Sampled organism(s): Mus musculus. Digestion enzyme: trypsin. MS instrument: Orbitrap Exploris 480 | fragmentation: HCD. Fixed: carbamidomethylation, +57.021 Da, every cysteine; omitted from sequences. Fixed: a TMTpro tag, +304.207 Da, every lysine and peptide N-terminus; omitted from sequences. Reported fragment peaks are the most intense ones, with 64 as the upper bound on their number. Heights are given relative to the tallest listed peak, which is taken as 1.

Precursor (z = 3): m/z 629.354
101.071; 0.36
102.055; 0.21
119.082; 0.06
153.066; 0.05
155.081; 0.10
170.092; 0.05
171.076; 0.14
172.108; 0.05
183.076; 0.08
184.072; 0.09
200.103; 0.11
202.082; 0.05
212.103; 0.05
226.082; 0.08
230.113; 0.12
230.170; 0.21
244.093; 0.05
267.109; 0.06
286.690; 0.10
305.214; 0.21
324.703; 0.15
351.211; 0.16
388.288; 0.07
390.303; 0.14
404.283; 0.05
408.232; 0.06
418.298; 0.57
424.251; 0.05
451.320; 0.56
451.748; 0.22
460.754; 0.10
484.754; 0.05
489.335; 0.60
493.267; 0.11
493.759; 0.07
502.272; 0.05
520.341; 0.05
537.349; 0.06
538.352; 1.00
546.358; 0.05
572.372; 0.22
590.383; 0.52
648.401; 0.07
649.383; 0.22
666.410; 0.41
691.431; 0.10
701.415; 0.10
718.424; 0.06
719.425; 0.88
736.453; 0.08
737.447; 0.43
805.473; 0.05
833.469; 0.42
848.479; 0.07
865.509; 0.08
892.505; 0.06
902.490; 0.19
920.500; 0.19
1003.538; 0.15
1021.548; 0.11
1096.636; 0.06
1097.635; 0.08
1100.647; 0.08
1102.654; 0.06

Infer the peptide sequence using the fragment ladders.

Precursor record: m/z 629.354 | charge 3+ | neutral mass 1885.040 Da.

y ions: C-terminus first, starting mass water plus a proton (19.018):
y1 451.320: +432.302 = K(+304.21)
y2 538.352: +87.032 = S
y3 666.410: +128.058 = Q
y4 737.447: +71.037 = A
y5 865.509: +128.062 = Q
Delta mass, final y ion to intact peptide (MH+): 1020.54 = an unread stretch

From a start of one proton (1.007), the b ions read from the N-terminal end:
b1 418.298: +417.291 = L/I with the terminal +304.21
b2 489.335: +71.037 = A
b3 590.383: +101.048 = T
b4 719.425: +129.042 = E
b5 833.469: +114.044 = N
b6 920.500: +87.031 = S
b7 1021.548: +101.048 = T

The peptide that matches is IATENSTQAQSK, with a calculated mass of 1885.040 Da. Note that the steps do not separate L from I.

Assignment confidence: 99%
Fragment ions:
451.320  y1
538.352  y2
666.410  y3
737.447  y4
865.509  y5
418.298  b1
489.335  b2
590.383  b3
719.425  b4
833.469  b5
920.500  b6
1021.548  b7
520.341  y2-18
648.401  y3-18
649.383  y3-17
324.703  y3-18(2+)
848.479  y5-17
424.251  y5-18(2+)
572.372  b3-18
701.415  b4-18
902.490  b6-18
1003.538  b7-18
390.303  a1
691.431  a4
805.473  a5
892.505  a6
172.108  internal QA-28
184.072  internal NS-18
200.103  internal QA
202.082  internal NS
212.103  internal TQ-18
226.082  internal EN-18
230.113  internal TQ
244.093  internal EN
101.071  immonium Q
102.055  immonium E
305.214  cleaved tag